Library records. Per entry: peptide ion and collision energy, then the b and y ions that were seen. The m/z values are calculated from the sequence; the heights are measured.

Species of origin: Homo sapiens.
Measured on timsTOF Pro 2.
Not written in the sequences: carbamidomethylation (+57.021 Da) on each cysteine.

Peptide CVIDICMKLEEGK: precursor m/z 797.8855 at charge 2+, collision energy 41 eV
moz = 373.190, i = 641, ion = b3
moz = 462.219, i = 754, ion = y4
moz = 892.373, i = 622, ion = b7
moz = 994.470, i = 792, ion = y8
moz = 1020.468, i = 754, ion = b8
moz = 1222.581, i = 999, ion = y10
moz = 1262.594, i = 754, ion = b10
moz = 1448.658, i = 923, ion = b12

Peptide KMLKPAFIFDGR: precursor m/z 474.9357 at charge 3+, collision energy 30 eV
moz = 232.140, i = 285, ion = y2
moz = 260.143, i = 274, ion = b2
moz = 347.167, i = 559, ion = y3
moz = 373.227, i = 354, ion = b3
moz = 408.744, i = 577, ion = b7^2+
moz = 461.743, i = 434, ion = y8^2+
moz = 494.236, i = 714, ion = y4
moz = 501.322, i = 280, ion = b4
moz = 525.790, i = 519, ion = y9^2+
moz = 607.320, i = 999, ion = y5
moz = 754.388, i = 662, ion = y6
moz = 816.480, i = 651, ion = b7
moz = 825.425, i = 205, ion = y7
moz = 922.478, i = 748, ion = y8
moz = 1050.573, i = 194, ion = y9

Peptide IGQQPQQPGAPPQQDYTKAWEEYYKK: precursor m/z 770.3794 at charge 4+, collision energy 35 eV
moz = 427.230, i = 414, ion = b4
moz = 524.283, i = 590, ion = b5
moz = 601.334, i = 51, ion = y4
moz = 652.341, i = 409, ion = b6
moz = 730.377, i = 409, ion = y5
moz = 780.400, i = 630, ion = b7
moz = 859.420, i = 414, ion = y6
moz = 934.474, i = 290, ion = b9
moz = 988.973, i = 670, ion = y15^2+
moz = 1005.511, i = 596, ion = b10
moz = 1037.500, i = 659, ion = y16^2+
moz = 1045.499, i = 363, ion = y7
moz = 1073.018, i = 301, ion = y17^2+
moz = 1101.529, i = 267, ion = y18^2+
moz = 1102.564, i = 51, ion = b11
moz = 1150.055, i = 999, ion = y19^2+
moz = 1214.084, i = 57, ion = y20^2+

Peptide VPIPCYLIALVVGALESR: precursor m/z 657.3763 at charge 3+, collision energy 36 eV
moz = 504.278, i = 839, ion = y4
moz = 575.315, i = 786, ion = y5
moz = 632.336, i = 999, ion = y6
moz = 731.405, i = 626, ion = y7
moz = 830.473, i = 440, ion = y8
moz = 843.443, i = 546, ion = b7
moz = 1014.594, i = 266, ion = y10
moz = 1027.564, i = 653, ion = b9
moz = 1140.649, i = 666, ion = b10

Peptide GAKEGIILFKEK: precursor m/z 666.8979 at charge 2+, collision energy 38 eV
moz = 257.161, i = 678, ion = b3
moz = 386.203, i = 733, ion = b4
moz = 404.250, i = 578, ion = y3
moz = 443.225, i = 605, ion = b5
moz = 551.319, i = 697, ion = y4
moz = 556.309, i = 999, ion = b6
moz = 664.403, i = 522, ion = y5
moz = 669.393, i = 852, ion = b7
moz = 777.487, i = 669, ion = y6
moz = 782.477, i = 760, ion = b8
moz = 890.571, i = 394, ion = y7
moz = 929.545, i = 568, ion = b9
moz = 947.592, i = 651, ion = y8
moz = 1057.641, i = 495, ion = b10
moz = 1076.635, i = 495, ion = y9
moz = 1186.683, i = 532, ion = b11
moz = 1204.730, i = 367, ion = y10

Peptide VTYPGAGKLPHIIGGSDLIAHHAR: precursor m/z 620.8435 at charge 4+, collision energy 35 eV
moz = 383.215, i = 328, ion = y3
moz = 409.243, i = 975, ion = y7^2+
moz = 567.294, i = 893, ion = y11^2+
moz = 589.298, i = 401, ion = b6
moz = 591.311, i = 459, ion = y5
moz = 623.836, i = 999, ion = y12^2+
moz = 674.393, i = 868, ion = b13^2+
moz = 680.378, i = 581, ion = y13^2+
moz = 704.395, i = 778, ion = y6
moz = 797.434, i = 975, ion = y15^2+
moz = 918.024, i = 737, ion = y17^2+
moz = 1010.564, i = 622, ion = y20^2+
moz = 1076.560, i = 74, ion = y10
moz = 1133.581, i = 524, ion = y11
moz = 1246.665, i = 279, ion = y12

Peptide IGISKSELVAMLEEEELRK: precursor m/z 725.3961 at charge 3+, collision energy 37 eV
moz = 303.214, i = 466, ion = y2
moz = 402.217, i = 607, ion = y6^2+
moz = 414.745, i = 559, ion = b8^2+
moz = 416.298, i = 235, ion = y3
moz = 464.279, i = 580, ion = b9^2+
moz = 466.738, i = 361, ion = y7^2+
moz = 499.324, i = 565, ion = b5
moz = 499.798, i = 382, ion = b10^2+
moz = 523.280, i = 330, ion = y8^2+
moz = 545.341, i = 382, ion = y4
moz = 565.318, i = 559, ion = b11^2+
moz = 586.356, i = 241, ion = b6
moz = 588.800, i = 471, ion = y9^2+
moz = 624.319, i = 309, ion = y10^2+
moz = 673.853, i = 497, ion = y11^2+
moz = 674.383, i = 591, ion = y5
moz = 686.381, i = 293, ion = b13^2+
moz = 715.398, i = 246, ion = b7
moz = 803.426, i = 361, ion = y6
moz = 828.483, i = 340, ion = b8
moz = 838.432, i = 999, ion = y14^2+
moz = 902.480, i = 324, ion = y15^2+
moz = 927.551, i = 288, ion = b9
moz = 932.468, i = 455, ion = y7
moz = 945.996, i = 392, ion = y16^2+
moz = 998.588, i = 555, ion = b10
moz = 1002.538, i = 392, ion = y17^2+
moz = 1014.538, i = 450, ion = b18^2+
moz = 1031.048, i = 335, ion = y18^2+
moz = 1045.552, i = 790, ion = y8
moz = 1129.629, i = 120, ion = b11
moz = 1176.593, i = 152, ion = y9
moz = 1242.713, i = 167, ion = b12
moz = 1247.630, i = 303, ion = y10
moz = 1346.698, i = 199, ion = y11
moz = 1371.755, i = 366, ion = b13

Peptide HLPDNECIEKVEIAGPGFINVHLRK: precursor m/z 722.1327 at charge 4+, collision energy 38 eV
moz = 251.150, i = 466, ion = b2
moz = 303.214, i = 485, ion = y2
moz = 416.298, i = 189, ion = y3
moz = 463.230, i = 383, ion = b4
moz = 513.814, i = 354, ion = y8^2+
moz = 553.357, i = 558, ion = y4
moz = 577.273, i = 369, ion = b5
moz = 590.851, i = 315, ion = y10^2+
moz = 619.362, i = 587, ion = y11^2+
moz = 652.425, i = 165, ion = y5
moz = 654.880, i = 369, ion = y12^2+
moz = 668.322, i = 485, ion = b11^2+
moz = 706.315, i = 286, ion = b6
moz = 711.422, i = 412, ion = y13^2+
moz = 732.843, i = 679, ion = b12^2+
moz = 766.468, i = 999, ion = y6
moz = 775.944, i = 456, ion = y14^2+
moz = 789.385, i = 53, ion = b13^2+
moz = 824.904, i = 446, ion = b14^2+
moz = 825.478, i = 592, ion = y15^2+
moz = 853.414, i = 271, ion = b15^2+
moz = 866.346, i = 271, ion = b7
moz = 879.552, i = 524, ion = y7
moz = 889.525, i = 335, ion = y16^2+
moz = 930.451, i = 301, ion = b17^2+
moz = 954.047, i = 301, ion = y17^2+
moz = 979.430, i = 306, ion = b8
moz = 1003.986, i = 694, ion = b18^2+
moz = 1026.621, i = 194, ion = y8
moz = 1060.528, i = 262, ion = b19^2+
moz = 1083.642, i = 301, ion = y9
moz = 1108.473, i = 402, ion = b9
moz = 1180.695, i = 252, ion = y10
moz = 1236.568, i = 44, ion = b10
moz = 1237.716, i = 97, ion = y11
moz = 1308.754, i = 407, ion = y12
moz = 1421.838, i = 194, ion = y13